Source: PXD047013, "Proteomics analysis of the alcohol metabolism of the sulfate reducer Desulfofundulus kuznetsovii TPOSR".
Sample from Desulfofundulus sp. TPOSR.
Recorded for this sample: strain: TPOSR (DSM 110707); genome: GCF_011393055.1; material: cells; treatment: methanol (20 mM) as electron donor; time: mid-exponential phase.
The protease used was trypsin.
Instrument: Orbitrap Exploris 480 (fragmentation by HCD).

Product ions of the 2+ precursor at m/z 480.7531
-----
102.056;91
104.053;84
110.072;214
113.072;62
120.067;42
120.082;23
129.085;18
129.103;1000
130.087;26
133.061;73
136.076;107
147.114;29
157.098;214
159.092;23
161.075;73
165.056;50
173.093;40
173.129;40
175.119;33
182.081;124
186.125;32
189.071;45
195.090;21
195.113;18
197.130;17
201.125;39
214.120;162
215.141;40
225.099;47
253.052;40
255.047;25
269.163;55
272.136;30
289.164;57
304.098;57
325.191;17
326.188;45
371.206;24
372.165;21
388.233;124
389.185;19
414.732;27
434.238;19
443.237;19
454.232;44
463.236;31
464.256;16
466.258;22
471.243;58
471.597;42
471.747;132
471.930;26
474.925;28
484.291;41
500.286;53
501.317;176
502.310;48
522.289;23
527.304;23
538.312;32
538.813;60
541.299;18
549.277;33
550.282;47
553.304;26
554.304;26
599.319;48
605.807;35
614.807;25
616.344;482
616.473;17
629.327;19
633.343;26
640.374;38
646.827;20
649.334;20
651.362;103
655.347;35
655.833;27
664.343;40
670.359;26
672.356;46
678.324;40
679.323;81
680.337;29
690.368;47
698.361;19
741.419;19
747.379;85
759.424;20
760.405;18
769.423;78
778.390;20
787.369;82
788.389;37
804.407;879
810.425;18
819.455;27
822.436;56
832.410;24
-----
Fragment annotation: y1+ 133.061, y2+ 289.164, y3+ 388.233, y4+ 501.317, y5+ 616.344, y6+ 747.379, y7+ 804.407, b2+ 157.098, b3+ 214.120, y2-NH3+ 272.136, y3-NH3+ 371.206, y4-NH3+ 484.291, y5-NH3+ 599.319, y8-H2O++ 443.237, b8-H2O+ 810.425, a2+ 129.103, a3+ 186.125, precursor-H2O++ 471.747, int. GM-CO 161.075, int. GM 189.071, int. GMD 304.098, immonium M 104.053
Plausible peptides:
1) GVGMDIVRN, confident
Mods: none; Molecular formula: C39H69N13O13S; Calculated monoisotopic mass: 959.4859 Da; Mass error: +6.0 ppm; Matched intensity: 55%; Cleavages seen: 7 of 8; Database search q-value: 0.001; Precursor neutral mass: 959.492 Da; Peptide ends: one end was not made by the enzyme